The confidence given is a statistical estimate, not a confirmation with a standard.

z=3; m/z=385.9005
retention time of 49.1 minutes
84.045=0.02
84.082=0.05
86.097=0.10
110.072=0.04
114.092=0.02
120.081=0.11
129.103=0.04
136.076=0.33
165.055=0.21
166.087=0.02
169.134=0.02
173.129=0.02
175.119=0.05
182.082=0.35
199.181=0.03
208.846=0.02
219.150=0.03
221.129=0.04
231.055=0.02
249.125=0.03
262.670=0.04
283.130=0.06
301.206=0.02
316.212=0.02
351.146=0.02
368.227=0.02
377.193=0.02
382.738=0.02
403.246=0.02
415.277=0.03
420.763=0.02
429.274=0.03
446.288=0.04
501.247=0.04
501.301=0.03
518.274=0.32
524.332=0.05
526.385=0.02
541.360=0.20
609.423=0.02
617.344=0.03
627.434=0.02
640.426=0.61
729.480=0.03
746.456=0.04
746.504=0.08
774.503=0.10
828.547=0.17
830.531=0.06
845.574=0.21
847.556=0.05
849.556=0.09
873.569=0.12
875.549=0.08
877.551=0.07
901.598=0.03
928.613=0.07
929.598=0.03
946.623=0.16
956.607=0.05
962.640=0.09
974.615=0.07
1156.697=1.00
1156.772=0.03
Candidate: KRLKTFVTY
Reliability: very high
Monoisotopic mass: 1154.6812 Da; Mass error: -1.3 ppm; Explained intensity: 31%; Protein: Baculoviral IAP repeat-containing protein 1 (NAIP, Q13075); Residues: 62-70; Measured neutral mass: 1154.680 Da
Labelled peaks: Imm-K-NH3 84.082 | Imm-L/I 86.097 | Imm-F 120.081 | Imm-Y 136.076 | y(1) 182.082 | y(2) 283.130 | b(4) 526.385 | b(5)-H2O 609.423 | b(5) 627.434 | a(6) 746.504 | b(6) 774.503 | a(7) 845.574 | b(7) 873.569 | a(8) 946.623 | b(8)-H2O 956.607 | b(8) 974.615

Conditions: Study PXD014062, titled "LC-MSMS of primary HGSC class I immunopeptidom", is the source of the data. Sample origin: Homo sapiens. Sample details: material: ovarian tumor tissue; clinical group: high-grade serous ovarian carcinoma; extract: MHC class I immunoprecipitated peptides (W6/32). Data were acquired on peptides that had not been treated with a protease. Mass spectrometer used: Q Exactive HF.